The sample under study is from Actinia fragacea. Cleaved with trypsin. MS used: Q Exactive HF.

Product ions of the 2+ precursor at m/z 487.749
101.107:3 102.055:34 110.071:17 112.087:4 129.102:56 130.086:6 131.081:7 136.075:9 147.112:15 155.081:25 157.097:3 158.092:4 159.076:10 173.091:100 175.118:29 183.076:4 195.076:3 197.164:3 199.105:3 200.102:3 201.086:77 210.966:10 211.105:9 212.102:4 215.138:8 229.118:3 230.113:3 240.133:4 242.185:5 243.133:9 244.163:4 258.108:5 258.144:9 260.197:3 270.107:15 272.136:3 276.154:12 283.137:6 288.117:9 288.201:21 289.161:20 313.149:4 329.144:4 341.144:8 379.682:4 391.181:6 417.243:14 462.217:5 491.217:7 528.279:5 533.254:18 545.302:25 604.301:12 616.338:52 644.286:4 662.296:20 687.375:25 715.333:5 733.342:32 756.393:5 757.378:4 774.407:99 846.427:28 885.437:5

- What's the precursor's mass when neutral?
  973.483 Da, calculated as (m/z − 1.00728) × 2.

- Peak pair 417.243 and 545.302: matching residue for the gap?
  Here the gap is 128.059, a match for glutamine (Q) with its residue mass of 128.059.

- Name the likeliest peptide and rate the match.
  AESAAQEIR
Posterior probability: 0.99

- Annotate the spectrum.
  {"y1": 175.118, "y2": 288.201, "y3": 417.243, "y4": 545.302, "y5": 616.338, "y6": 687.375, "y7": 774.407, "b2": 201.086, "b3": 288.117, "y1-NH3": 158.092, "y4-NH3": 528.279, "y7-H2O": 756.393, "y7-NH3": 757.378, "y8-H2O": 885.437, "b2-H2O": 183.076, "b3-H2O": 270.107, "b4-H2O": 341.144, "a2": 173.091, "internal SA-CO": 131.081, "internal SA": 159.076, "internal AQ": 200.102, "internal SAA-H2O": 212.102, "internal EI-CO": 215.138, "internal SAA": 230.113, "internal EI": 243.133, "internal QE": 258.108, "internal AQE": 329.144, "imm E": 102.055, "imm R-NH3": 112.087}

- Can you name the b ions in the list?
  b2 and b3.

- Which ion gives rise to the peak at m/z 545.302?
  Peak at m/z 545.302, assigned y4: the last 4 residues (QEIR), charge 1+.